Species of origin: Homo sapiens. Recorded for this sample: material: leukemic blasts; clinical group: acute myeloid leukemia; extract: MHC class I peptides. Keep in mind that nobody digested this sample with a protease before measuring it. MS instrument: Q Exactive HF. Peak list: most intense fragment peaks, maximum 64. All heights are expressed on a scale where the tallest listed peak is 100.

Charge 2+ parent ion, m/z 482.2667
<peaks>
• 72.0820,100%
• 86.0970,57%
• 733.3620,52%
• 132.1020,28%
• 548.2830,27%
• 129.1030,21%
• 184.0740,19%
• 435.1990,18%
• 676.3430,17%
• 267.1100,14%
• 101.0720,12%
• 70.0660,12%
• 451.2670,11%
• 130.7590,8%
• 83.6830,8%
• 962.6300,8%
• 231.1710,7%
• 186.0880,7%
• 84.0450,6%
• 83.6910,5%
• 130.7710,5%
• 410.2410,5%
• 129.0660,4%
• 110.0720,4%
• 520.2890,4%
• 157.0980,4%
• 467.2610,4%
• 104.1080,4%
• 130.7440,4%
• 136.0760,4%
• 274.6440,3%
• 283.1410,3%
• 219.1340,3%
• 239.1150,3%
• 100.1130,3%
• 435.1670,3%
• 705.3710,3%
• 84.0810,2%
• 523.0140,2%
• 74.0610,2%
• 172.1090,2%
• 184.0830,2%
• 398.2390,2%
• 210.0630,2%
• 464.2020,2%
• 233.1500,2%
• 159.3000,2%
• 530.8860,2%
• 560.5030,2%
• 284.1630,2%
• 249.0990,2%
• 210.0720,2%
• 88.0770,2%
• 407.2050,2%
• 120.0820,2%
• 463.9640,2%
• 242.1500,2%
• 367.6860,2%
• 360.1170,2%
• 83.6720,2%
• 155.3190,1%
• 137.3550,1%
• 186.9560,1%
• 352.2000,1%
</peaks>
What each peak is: 132.1020 is y1, 231.1710 is y2, 267.1100 is b2, 435.1990 is b4, 548.2830 is b5, 274.6440 is b5(2+), 676.3430 is b6, 733.3620 is b7, 398.2390 is y4-H2O, 249.0990 is b2-H2O, 239.1150 is a2, 407.2050 is a4, 520.2890 is a5, 705.3710 is a7, 129.1030 is internal GV-CO, 157.0980 is internal GV, 186.0880 is internal QG, 242.1500 is internal IQ, 410.2410 is internal PAIQ, 467.2610 is internal PAIQG, 70.0660 is immonium P, 72.0820 is immonium V, 84.0450 is immonium E-H2O, 86.0970 is immonium L/I, 101.0720 is immonium Q, 110.0720 is immonium H
Proposed peptide: HEPAIQGVL
Probability: 99%
Also possible: none
Modifications: none | Chemical formula: C43H70N12O13 | Calculated monoisotopic mass: 962.5185 Da | Explained intensity: 76% | Backbone bonds with an ion: 6 of 8 | Protein match: Spectrin alpha chain, non-erythrocytic 1 (SPTAN1, Q13813) | Position in protein: 1816-1824 | Protein's organism: Homo sapiens | Neutral mass: 962.519 Da